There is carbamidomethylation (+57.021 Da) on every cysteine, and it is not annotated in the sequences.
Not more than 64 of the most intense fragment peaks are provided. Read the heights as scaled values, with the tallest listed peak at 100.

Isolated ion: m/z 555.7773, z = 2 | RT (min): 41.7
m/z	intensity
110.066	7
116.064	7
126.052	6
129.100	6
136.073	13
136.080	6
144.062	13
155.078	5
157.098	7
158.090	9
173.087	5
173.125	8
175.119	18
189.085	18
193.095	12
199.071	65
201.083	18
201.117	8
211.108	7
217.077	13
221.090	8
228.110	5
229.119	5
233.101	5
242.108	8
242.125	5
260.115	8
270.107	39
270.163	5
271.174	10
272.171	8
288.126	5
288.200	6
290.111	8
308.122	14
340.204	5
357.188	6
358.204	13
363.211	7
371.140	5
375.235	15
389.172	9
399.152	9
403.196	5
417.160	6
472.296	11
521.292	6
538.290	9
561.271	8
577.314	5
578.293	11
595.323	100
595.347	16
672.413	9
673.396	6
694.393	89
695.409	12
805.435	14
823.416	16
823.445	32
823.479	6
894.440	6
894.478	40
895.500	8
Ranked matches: {"DTAEVGYSLR": "99%"}
Mods: none
Monoisotopic mass: 1109.5353 Da
Error: +4.3 ppm
Intensity explained: 65%
Measured neutral mass: 1109.540 Da
Stretches of unproven order: D1-T2
Matched peaks: [(595.323, "y5"), (694.393, "y6"), (199.071, "b2-H2O"), (894.478, "y8"), (270.107, "b3-H2O"), (823.445, "y7"), (189.085, "a2"), (175.119, "y1"), (375.235, "y3"), (805.435, "y7-H2O"), (308.122, "int GYS"), (358.204, "y3-NH3"), (136.073, "imm. Y"), (578.293, "y5-NH3"), (271.174, "y2-NH3"), (399.152, "b4-H2O"), (158.090, "y1-NH3"), (538.290, "y4"), (221.090, "int GY"), (290.111, "int GYS-H2O"), (157.098, "int VG"), (211.108, "int EV-H2O"), (288.200, "y2"), (417.160, "b4"), (229.119, "int EV"), (577.314, "y5-H2O")]

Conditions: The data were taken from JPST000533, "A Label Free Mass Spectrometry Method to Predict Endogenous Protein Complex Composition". The material is from Arabidopsis thaliana. The proteins had been digested by trypsin.